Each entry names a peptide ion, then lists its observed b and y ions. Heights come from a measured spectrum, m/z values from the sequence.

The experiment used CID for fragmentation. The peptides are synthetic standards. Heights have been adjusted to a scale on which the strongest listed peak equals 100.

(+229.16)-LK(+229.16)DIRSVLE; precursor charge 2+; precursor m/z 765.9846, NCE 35
343.254	3	b1
358.719	1	y6²⁺
542.866	5	b5²⁺
586.382	4	b6²⁺
594.861	1	y8²⁺
603.346	2	y5
635.916	43	b7²⁺
692.458	34	b8²⁺
700.512	6	b2
716.430	100	y6
815.539	100	b3
831.457	2	y7
928.623	1	b4
1188.715	1	y8
1270.825	1	b7

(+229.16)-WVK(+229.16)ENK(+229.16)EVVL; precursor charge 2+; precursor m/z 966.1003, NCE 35
416.250	3	b1
515.318	2	b2
708.945	1	y8²⁺
736.963	13	b6²⁺
758.479	6	y9²⁺
801.485	87	b7²⁺
816.539	4	y5
851.019	100	b8²⁺
872.576	6	b3
900.553	52	b9²⁺
930.582	9	y6
1001.618	9	b4
1059.625	4	y7
1115.661	4	b5
1416.883	8	y8
1515.951	5	y9

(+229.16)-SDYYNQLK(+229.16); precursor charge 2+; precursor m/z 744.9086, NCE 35
317.202	8	b1
376.276	30	y1
432.229	74	b2
489.360	19	y2
595.292	17	b3
617.418	12	y3
731.461	28	y4
758.356	15	b4
872.399	24	b5
894.525	30	y5
1000.457	33	b6
1057.588	100	y6
1113.541	35	b7
1172.615	16	y7

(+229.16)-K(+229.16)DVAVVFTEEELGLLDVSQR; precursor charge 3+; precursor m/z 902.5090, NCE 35
303.178	1	y2
351.731	8	b2²⁺
390.210	9	y3
401.265	3	b3²⁺
436.784	9	b4²⁺
486.318	17	b5²⁺
489.278	15	y4
535.852	16	b6²⁺
587.428	2	b1
604.305	24	y5
609.387	18	b7²⁺
659.910	11	b8²⁺
702.455	5	b2
717.389	24	y6
724.432	13	b9²⁺
788.953	37	b10²⁺
801.523	2	b3
830.473	16	y7
853.474	100	b11²⁺
872.561	3	b4
887.495	36	y8
910.016	19	b12²⁺
938.527	59	b13²⁺
971.629	7	b5
995.069	41	b14²⁺
1000.579	17	y9
1002.536	2	y18²⁺
1051.611	33	b15²⁺
1070.697	9	b6
1109.125	27	b16²⁺
1129.621	9	y10
1158.659	27	b17²⁺
1202.175	8	b18²⁺
1217.766	4	b7
1258.664	8	y11
1266.204	1	b19²⁺
1387.706	4	y12
1488.754	4	y13
1635.822	3	y14

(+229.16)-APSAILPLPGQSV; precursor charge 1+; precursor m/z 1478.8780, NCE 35
485.292	6	b3
487.251	13	y5
556.329	25	b4
669.413	57	b5
697.388	14	y7
782.497	100	b6
810.472	11	y8
879.550	15	b7
992.634	82	b8
994.593	1	y10
1146.708	3	b10
1178.678	22	y12
1274.767	14	b11
1361.799	8	b12

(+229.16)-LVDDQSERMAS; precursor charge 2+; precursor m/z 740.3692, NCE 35
343.254	17	b1
442.323	13	b2
464.229	15	y4
557.350	84	b3
569.246	3	y10²⁺
586.809	24	b8²⁺
593.271	3	y5
652.329	16	b9²⁺
672.377	100	b4
680.303	5	y6
687.848	41	b10²⁺
800.435	13	b5
808.362	70	y7
887.467	8	b6
923.389	73	y8
1016.510	15	b7
1038.416	17	y9
1137.484	20	y10